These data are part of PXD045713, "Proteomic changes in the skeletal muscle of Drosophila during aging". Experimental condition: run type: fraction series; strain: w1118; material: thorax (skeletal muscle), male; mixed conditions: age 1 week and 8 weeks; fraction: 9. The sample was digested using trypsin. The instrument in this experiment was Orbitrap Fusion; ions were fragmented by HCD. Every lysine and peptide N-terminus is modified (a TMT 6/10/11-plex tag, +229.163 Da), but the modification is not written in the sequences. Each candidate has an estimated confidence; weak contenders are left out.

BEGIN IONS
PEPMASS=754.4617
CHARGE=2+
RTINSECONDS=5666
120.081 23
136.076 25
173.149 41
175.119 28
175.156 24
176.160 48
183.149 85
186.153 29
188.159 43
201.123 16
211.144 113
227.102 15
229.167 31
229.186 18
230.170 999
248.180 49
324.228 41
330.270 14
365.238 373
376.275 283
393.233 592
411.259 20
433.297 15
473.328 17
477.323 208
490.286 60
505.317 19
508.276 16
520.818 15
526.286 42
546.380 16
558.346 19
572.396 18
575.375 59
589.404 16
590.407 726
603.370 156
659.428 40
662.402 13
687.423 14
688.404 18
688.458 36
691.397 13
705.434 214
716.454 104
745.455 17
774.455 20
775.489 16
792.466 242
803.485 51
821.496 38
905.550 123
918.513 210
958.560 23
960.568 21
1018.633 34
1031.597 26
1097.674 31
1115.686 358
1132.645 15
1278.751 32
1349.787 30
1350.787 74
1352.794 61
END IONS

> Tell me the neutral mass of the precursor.
Computed: 1506.909 Da. Method: (m/z − 1.00728) × 2.

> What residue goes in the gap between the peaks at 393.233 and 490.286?
Delta = 97.053; match: proline (P) (residue mass 97.053).

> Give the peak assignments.
136.08 = Imm-Y, 183.15 = int(PL-CO), 201.12 = int(LS), 211.14 = int(PL), 230.17 = tag ion, 324.23 = int(PLL), 365.24 = a1+, 376.28 = y1+, 393.23 = b1+, 411.26 = int(PLLS), 477.32 = y2+, 490.29 = b2+, 526.29 = int(PLLSD), 558.35 = y8++, 572.40 = y3-H2O+, 575.38 = a3+, 590.41 = y3+, 603.37 = b3+, 687.42 = y4-H2O+, 688.40 = y4-NH3+, 688.46 = a4+, 705.43 = y4+, 716.45 = b4+, 745.46 = precursor-H2O++, 774.46 = y5-H2O+, 775.49 = a5+, 792.47 = y5+, 803.49 = b5+, 905.55 = y6+, 918.51 = b6+, 1018.63 = y7+, 1031.60 = b7+, 1097.67 = y8-H2O+, 1115.69 = y8+, 1132.65 = b8+

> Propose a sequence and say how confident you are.
#1 YPLLSDLTK, secure

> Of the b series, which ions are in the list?
b1, b2, b3, b4, b5, b6, b7 and b8.